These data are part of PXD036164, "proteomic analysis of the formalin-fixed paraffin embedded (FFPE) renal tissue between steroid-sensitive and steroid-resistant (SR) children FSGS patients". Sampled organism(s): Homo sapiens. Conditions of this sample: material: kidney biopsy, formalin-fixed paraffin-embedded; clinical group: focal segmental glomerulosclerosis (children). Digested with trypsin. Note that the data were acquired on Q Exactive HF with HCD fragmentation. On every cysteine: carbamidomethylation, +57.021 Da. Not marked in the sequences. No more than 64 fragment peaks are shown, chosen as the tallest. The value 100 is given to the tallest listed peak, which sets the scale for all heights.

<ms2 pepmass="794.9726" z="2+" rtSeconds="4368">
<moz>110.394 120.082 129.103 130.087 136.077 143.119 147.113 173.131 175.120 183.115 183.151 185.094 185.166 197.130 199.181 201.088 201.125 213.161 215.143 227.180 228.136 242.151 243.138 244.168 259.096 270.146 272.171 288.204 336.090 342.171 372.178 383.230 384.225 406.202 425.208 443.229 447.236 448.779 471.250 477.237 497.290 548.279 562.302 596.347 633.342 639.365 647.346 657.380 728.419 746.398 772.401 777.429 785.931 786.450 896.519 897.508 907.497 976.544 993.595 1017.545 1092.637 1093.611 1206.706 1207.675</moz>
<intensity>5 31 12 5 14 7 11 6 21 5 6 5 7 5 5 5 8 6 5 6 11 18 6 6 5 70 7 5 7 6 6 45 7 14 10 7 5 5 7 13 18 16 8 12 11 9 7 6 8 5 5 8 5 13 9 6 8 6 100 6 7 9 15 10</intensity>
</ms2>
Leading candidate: [Formyl]-GALINVPPPFLGLPR (prob. 85%)
Modified residues: formylation on the N-terminus
Calculated monoisotopic mass: 1587.9137 Da
Error: +10.7 ppm
Matched intensity: 54%
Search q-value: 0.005
Source protein: Valine--tRNA ligase (VARS1, P26640)
Residues: 619-633
Protein's organism: Homo sapiens
Precursor neutral mass: 1587.931 Da
Residues the ladder does not order: G1-L3, P8-L13
Annotation:
| m/z | ion |
|---|---|
| 120.08 | imm. F |
| 175.12 | y1 |
| 197.13 | VP internal |
| 228.14 | IN internal |
| 242.15 | a3 |
| 270.15 | b3 |
| 272.17 | y2 |
| 383.23 | b4 |
| 448.78 | y8^2 |
| 497.29 | y9^2 |
| 596.35 | b6 |
| 786.45 | prec-NH3^2 |
| 896.52 | y8 |
| 976.54 | y9-NH3 |
| 993.60 | y9 |
| 1017.55 | b10-NH3 |
| 1092.64 | y10 |
| 1206.71 | y11 |